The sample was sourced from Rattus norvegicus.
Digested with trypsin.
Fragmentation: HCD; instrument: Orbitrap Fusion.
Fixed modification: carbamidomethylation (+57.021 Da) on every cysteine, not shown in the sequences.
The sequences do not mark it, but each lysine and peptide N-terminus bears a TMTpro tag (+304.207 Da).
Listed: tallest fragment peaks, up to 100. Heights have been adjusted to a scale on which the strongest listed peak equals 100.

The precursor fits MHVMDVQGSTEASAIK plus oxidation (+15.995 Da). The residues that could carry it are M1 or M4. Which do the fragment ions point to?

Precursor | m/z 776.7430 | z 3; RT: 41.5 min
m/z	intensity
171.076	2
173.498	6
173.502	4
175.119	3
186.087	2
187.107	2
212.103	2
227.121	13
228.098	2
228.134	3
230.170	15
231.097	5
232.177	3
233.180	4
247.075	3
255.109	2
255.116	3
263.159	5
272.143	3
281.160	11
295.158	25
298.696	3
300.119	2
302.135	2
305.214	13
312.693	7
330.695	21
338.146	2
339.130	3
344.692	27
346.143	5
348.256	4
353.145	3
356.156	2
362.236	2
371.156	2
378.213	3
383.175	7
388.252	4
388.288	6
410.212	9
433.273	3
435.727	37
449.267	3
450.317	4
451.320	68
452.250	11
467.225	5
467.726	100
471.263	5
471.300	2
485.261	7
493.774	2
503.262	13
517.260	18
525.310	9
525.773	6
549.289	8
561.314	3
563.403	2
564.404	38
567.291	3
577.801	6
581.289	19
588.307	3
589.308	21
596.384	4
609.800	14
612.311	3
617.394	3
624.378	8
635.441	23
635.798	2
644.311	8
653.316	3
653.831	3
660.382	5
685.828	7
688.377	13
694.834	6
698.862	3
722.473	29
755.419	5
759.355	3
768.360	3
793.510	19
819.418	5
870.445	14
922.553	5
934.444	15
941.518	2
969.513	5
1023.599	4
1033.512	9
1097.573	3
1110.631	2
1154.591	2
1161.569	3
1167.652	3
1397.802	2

Supporting ion data: b(2)++ at 295.158, b(3)++ at 344.692 and b(2) at 589.308. Fit: M1, not M4. The residue carrying it is M1: M(ox)HVMDVQGSTEASAIK.

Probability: 99%
Fragment annotation:
- int QG, 186.087
- int VQ, 228.134
- int TE, 231.097
- int MD, 247.075
- b(2)++, 295.158
- int TEA, 302.135
- tag ion, 305.214
- b(3)++, 344.692
- int VMD, 346.143
- y(5)-H2O++, 388.252
- b(4)++, 410.212
- y(1), 451.320
- b(1), 452.250
- b(5)++, 467.726
- b(6)++, 517.260
- b(2)-CH4SO, 525.310
- a(2), 561.314
- y(2), 564.404
- b(7)++, 581.289
- b(2), 589.308
- b(8)++, 609.800
- b(3)-CH4SO, 624.378
- y(3), 635.441
- b(9)-H2O++, 644.311
- b(9)++, 653.316
- a(3), 660.382
- b(3), 688.377
- b(10)-H2O++, 694.834
- y(4), 722.473
- b(4)-CH4SO, 755.419
- b(11)-H2O++, 759.355
- b(11)++, 768.360
- y(5), 793.510
- b(4), 819.418
- b(5)-CH4SO, 870.445
- y(6), 922.553
- b(5), 934.444
- b(6)-CH4SO, 969.513
- y(7), 1023.599
- b(6), 1033.512
- b(7)-CH4SO, 1097.573
- y(8), 1110.631
- b(8)-CH4SO, 1154.591
- b(7), 1161.569
- y(9), 1167.652